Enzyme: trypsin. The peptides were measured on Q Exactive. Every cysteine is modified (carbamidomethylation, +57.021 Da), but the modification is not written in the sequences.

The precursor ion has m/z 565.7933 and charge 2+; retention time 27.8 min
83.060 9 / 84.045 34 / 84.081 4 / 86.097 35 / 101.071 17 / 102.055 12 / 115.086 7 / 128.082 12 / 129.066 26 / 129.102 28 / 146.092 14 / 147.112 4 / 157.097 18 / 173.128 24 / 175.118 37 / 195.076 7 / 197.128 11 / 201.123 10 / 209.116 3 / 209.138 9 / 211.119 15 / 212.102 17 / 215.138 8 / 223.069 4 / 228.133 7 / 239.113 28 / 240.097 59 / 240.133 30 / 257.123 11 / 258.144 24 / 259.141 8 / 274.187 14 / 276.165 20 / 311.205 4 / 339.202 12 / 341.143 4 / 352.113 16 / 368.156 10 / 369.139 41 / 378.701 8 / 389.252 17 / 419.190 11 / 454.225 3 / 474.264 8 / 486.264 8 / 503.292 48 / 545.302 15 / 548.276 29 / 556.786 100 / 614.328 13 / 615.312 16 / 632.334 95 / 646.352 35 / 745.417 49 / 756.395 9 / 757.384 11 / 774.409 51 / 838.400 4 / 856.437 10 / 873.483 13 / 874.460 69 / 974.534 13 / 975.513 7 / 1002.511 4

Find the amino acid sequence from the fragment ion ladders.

Precursor (2+) at m/z 565.7933: neutral mass 1129.572 Da.

y series, C-terminal end first, starting from the mass of water plus a proton (19.018):
y1 175.118: +156.100 = R
y2 276.165: +101.047 = T
y3 389.252: +113.087 = L/I
y4 503.292: +114.040 = N
y5 632.334: +129.042 = E
y6 745.417: +113.083 = L/I
y7 874.460: +129.043 = E
y8 1002.511: +128.051 = Q
From the last y ion to the whole peptide (MH+): 128.07 = Q

QQEIENLTR matches; calculated mass 1129.573 Da. The steps do not tell L from I, so the letters chosen there are not shown by the ladders.

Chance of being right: 0.99
Matched peaks: E-H2O immonium = 84.045 | L/I immonium = 86.097 | a1 = 101.071 | E immonium = 102.055 | y1 = 175.118 | internal LT-H2O = 197.128 | internal LT = 215.138 | internal NL = 228.133 | b2-H2O = 239.113 | b2-NH3 = 240.097 | b2 = 257.123 | y2-NH3 = 259.141 | y2 = 276.165 | b3-H2O = 368.156 | b3-NH3 = 369.139 | y3 = 389.252 | y4-NH3 = 486.264 | y4 = 503.292 | precursor-H2O^2 = 556.786 | y5-H2O = 614.328 | y5-NH3 = 615.312 | y5 = 632.334 | y6 = 745.417 | y7 = 874.460 | y8 = 1002.511